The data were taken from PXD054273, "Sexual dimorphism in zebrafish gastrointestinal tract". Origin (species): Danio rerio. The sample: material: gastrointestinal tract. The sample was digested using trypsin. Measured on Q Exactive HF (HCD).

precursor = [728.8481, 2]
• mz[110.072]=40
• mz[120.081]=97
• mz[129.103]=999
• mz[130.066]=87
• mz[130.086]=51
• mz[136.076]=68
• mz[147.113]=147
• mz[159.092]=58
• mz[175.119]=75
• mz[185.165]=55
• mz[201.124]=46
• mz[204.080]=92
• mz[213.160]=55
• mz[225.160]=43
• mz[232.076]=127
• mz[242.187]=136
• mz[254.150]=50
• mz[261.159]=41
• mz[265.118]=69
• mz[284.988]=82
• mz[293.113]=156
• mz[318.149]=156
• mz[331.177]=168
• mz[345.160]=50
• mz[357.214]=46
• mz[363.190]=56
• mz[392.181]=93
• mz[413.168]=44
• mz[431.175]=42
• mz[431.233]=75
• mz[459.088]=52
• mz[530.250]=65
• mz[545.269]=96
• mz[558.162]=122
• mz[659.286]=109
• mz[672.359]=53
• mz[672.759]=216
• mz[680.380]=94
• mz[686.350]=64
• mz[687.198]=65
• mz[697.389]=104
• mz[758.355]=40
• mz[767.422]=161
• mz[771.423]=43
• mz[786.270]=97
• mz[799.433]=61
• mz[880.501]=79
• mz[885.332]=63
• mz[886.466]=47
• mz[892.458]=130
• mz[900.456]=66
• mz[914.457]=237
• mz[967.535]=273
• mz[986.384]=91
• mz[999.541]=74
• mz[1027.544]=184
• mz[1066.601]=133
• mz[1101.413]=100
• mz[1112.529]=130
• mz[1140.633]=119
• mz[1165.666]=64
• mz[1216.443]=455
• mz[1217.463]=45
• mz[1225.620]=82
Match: C(cam)ALGYYGSPLAER [0.90]
Mods: carbamidomethylation on C1; Precursor error: -0.0 ppm; Intensity explained: 11%; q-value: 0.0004; Protein: Laminin subunit alpha-3 (lama3, A0A8M9Q7C5); Residues: 181-193; Protein's organism: Danio rerio; Observed mass: 1455.682 Da; Order not fixed by the main ion series: C1-A2, G4-Y5, Y6-G7, S8-E12
Explained peaks:
y(8): 892.458
y(10): 1112.529
b(2): 232.076
a(2): 204.080
y(11): 1225.620
y(1): 175.119
imm. Y: 136.076
y(6): 672.359
b(3): 345.160
Another precursor seems to contribute: IGM(ox)LIDLSHVSEK (2+), giving y(1) 147.113, b(3) 318.149, y(3) 363.190, b(4) 431.233, y(6) 686.350, y(7) 799.433, y(8) 914.457, y(9) 1027.544, y(10) 1140.633